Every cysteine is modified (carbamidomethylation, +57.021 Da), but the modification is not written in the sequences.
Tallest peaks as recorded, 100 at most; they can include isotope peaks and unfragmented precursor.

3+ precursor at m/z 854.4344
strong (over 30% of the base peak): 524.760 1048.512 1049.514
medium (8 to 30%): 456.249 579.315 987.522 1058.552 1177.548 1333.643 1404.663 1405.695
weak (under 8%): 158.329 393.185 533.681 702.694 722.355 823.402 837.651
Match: VLDGAVAVFDAVAGVEPQTETVW(diox)R
Estimated confidence: 0.40
Also possible: nothing close
Ions assigned:
393.185: y2
456.249: b5
524.760: y8++
722.355: y5
823.402: y6
987.522: b10
1048.512: y8
1049.514: y8 iso1
1058.552: b11
1177.548: y9
1333.643: y11
1404.663: y12

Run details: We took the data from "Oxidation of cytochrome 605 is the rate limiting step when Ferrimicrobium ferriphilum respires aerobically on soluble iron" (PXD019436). Source species: Ferrimicrobium acidiphilum DSM 19497. The sample: strain: DSM 19497; material: cells. The proteins underwent trypsin digestion. Recorded with HCD fragmentation (instrument: Orbitrap Fusion).